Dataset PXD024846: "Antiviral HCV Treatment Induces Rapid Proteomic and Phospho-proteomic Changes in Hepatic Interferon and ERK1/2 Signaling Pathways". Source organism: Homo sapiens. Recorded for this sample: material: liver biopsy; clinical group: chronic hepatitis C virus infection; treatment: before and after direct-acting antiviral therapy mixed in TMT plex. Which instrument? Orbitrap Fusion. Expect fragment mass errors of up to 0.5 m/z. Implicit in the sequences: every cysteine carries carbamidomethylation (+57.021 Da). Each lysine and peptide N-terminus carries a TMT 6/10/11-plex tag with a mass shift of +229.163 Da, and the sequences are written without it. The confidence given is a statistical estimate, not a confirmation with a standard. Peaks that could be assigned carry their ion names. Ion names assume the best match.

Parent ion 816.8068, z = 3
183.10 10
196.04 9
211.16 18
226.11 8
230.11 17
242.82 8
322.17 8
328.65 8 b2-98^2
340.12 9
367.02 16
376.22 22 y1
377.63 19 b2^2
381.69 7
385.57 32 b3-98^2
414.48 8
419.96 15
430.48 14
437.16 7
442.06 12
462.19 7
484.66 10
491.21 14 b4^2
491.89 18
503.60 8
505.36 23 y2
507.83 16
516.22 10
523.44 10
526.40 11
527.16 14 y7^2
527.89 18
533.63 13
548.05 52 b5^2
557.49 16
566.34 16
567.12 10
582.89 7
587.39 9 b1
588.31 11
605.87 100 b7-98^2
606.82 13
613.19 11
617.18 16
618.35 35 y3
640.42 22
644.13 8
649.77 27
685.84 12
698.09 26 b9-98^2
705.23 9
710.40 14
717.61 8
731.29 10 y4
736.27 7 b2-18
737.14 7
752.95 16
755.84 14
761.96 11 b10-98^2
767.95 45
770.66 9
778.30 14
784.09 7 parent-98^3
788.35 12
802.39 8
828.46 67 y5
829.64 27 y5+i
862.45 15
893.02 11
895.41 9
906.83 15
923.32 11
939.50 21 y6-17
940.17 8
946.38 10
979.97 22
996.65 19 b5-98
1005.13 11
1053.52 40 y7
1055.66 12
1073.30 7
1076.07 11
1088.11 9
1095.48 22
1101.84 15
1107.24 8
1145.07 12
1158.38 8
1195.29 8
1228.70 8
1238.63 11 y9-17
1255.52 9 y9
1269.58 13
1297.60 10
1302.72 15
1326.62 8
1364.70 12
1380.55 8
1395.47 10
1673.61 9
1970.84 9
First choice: KS[Phospho]LNLVDSPQPLLEK
Conf.: 99%
Runners-up: none found
Chemical formula: C99[13C]12H190N22[15N]3O33P | Error: -1.0 ppm | Explained intensity: 38% | Backbone bonds with an ion: 11 of 14 | Protein's organism: Homo sapiens | Measured neutral mass: 2447.399 Da